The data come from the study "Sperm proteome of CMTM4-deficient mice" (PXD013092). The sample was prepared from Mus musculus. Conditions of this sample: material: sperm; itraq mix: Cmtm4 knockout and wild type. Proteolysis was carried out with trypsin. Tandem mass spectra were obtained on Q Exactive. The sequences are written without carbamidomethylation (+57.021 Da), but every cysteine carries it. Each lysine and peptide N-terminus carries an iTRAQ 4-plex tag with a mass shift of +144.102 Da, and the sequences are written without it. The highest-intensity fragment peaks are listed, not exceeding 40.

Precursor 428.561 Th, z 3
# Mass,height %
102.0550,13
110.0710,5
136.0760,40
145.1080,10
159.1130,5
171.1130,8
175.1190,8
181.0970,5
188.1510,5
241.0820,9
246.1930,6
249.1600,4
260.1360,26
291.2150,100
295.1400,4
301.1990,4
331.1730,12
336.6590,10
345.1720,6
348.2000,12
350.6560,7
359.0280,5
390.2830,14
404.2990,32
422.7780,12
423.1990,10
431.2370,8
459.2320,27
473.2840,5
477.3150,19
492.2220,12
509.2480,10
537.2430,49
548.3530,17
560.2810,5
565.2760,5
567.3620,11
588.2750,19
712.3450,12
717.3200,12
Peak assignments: 102.0550 [imm(E)]; 136.0760 [imm(Y)]; 145.1080 [whole tag]; 260.1360 [b1]; 291.2150 [y1]; 331.1730 [b2]; 404.2990 [y2]; 431.2370 [a3]; 459.2320 [b3]; 560.2810 [a4]; 567.3620 [y3]; 588.2750 [b4]; 717.3200 [b5]
Leading candidate: DAQEEYIK (0.99)
Monoisotopic mass: 1282.6649 Da
Explained intensity: 54%
Bonds covered: 7 of 7
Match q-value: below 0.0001
Protein: Fructose-bisphosphate aldolase (Aldoart2, A6ZI47)
Protein's organism: Mus musculus